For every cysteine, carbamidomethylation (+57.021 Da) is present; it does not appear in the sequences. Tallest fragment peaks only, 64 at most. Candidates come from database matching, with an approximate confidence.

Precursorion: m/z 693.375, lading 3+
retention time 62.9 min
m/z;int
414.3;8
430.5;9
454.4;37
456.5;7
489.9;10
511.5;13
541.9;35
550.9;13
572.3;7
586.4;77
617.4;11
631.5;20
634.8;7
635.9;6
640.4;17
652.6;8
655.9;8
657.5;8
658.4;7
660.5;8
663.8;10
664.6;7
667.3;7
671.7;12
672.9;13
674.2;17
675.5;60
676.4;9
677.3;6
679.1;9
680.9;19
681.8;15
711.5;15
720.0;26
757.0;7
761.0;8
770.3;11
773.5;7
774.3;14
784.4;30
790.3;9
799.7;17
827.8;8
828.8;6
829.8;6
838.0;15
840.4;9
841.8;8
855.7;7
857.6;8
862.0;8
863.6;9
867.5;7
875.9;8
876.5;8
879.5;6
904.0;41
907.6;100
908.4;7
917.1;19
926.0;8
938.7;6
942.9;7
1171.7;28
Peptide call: RIEAFPEVSAAPVAEPAAPR [99%]
Modified residues: none
Molecular formula: C93H148N26O28
Theoretical neutral mass: 2077.0956 Da
Residues whose order the peaks leave open: R1-E3, A4-F5, P6-A10, P12-V13, P19-R20
Ion assignments:
| m/z | ion |
|---|---|
| 414.3 | y4 |
| 454.4 | y9++ |
| 489.9 | y10++ |
| 511.5 | y5 |
| 541.9 | b10-H2O++ |
| 550.9 | b10++ |
| 586.4 | b11++ |
| 617.4 | b5 |
| 640.4 | y6 |
| 675.5 | b13-H2O++ |
| 711.5 | y7 |
| 720.0 | b14++ |
| 784.4 | b15++ |
| 840.4 | y17++ |
| 904.0 | b18++ |
| 907.6 | y9 |
| 908.4 | y9 isotope |
| 1171.7 | b11 |

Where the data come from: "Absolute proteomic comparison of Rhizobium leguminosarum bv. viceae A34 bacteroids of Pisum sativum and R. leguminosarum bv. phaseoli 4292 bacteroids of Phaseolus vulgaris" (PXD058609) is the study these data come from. Conditions of this sample: material: root nodule bacteroids. The enzyme used for digestion was trypsin. Measured on LTQ Orbitrap (CID). Fragments were measured at unit resolution, so match them within 0.5 m/z.